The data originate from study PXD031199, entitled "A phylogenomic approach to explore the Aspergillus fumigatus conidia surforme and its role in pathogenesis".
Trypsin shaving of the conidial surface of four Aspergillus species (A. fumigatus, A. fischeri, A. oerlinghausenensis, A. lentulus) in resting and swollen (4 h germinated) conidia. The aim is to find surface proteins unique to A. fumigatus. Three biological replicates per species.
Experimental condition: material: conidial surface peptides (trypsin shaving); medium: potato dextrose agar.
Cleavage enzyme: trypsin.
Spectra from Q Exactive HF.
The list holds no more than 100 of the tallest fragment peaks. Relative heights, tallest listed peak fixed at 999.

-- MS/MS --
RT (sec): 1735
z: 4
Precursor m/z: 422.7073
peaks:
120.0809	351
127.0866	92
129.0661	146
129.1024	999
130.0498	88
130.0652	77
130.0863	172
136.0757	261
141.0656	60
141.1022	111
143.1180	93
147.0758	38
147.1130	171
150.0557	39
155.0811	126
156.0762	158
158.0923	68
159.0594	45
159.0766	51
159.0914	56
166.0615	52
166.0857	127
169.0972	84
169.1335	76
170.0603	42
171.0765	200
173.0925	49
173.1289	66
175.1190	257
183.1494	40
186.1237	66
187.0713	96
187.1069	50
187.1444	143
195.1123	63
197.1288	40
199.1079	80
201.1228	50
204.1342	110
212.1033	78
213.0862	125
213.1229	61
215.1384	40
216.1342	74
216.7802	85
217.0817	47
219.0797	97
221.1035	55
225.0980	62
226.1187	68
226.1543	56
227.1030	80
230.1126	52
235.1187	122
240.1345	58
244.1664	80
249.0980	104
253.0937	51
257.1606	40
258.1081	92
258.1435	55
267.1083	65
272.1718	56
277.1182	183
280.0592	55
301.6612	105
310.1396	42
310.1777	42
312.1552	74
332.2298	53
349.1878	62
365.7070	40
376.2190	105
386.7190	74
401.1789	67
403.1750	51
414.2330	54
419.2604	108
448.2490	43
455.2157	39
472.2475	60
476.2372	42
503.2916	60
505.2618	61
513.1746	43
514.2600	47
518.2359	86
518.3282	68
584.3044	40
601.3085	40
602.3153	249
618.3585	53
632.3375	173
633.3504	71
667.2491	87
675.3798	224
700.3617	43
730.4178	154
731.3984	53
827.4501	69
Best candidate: DMEHPGPPPPDVSKGK - probable
Elemental formula: C73H114N20O24S
Bond coverage: 10 of 15
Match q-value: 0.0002
Explained peaks: 129.1024 [y1-H2O], 130.0863 [y1-NH3], 147.1130 [y1], 186.1237 [y2-H2O], 187.1069 [y2-NH3], 204.1342 [y2], 219.0797 [a2], 332.2298 [y3], 365.7070 [y7++], 414.2330 [y8++], 419.2604 [y4], 513.1746 [b4], 518.3282 [y5], 633.3504 [y6], 667.2491 [b6], 827.4501 [y8]